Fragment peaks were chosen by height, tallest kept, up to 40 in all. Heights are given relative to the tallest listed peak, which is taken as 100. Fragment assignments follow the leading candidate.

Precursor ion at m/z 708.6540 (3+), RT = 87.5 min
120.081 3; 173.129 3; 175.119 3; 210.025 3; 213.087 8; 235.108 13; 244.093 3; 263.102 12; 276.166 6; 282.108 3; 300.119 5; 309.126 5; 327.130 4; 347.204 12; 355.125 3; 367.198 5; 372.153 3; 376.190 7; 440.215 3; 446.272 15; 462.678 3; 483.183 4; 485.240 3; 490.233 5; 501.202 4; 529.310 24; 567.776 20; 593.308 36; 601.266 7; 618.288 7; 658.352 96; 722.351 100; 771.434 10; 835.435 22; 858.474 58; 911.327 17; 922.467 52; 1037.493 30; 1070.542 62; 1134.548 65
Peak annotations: y1 +R 175.119; y2 +T 276.166; y3 +A 347.204; y4 +V 446.272; y5 +M[Oxidation] 593.308; y6 +E 722.351; y7 +I 835.435; y8 +S 922.467; y9 +D 1037.493; y10 +P 1134.548; y10 2+ 567.776; b2 +DF 263.102; b3 +L 376.190; b4 +N 490.233; b5 +Q 618.288; y5-CH4SO 529.310; y6-CH4SO 658.352; y7-CH4SO 771.434; y8-CH4SO 858.474; y10-CH4SO 1070.542; b5-NH3 601.266; a2 235.108; DP internal 213.087; GAD internal 244.093; PDS-H2O internal 282.108; PDS internal 300.119; NQE internal 372.153; Imm-F 120.081
ID: DFLNQEGADPDSIEM[Oxidation]VATR
Est. probability: 99%
Chemical formula: C88H138N24O35S; Precursor mass error: -3.5 ppm; Backbone bonds with an ion: 14 of 18; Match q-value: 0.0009; From protein: Laminin subunit beta-2 (LAMB2, P55268); Residues: 1521-1539; Neutral mass: 2122.940 Da

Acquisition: In terms of species, the sample is from Homo sapiens. Conditions of this sample: clinical group: ovarian cancer metastasis; extract: ECM enrichment, urea solubilization, trypsin digest. Proteins were cut into peptides with trypsin. Instrument for these spectra: Q Exactive.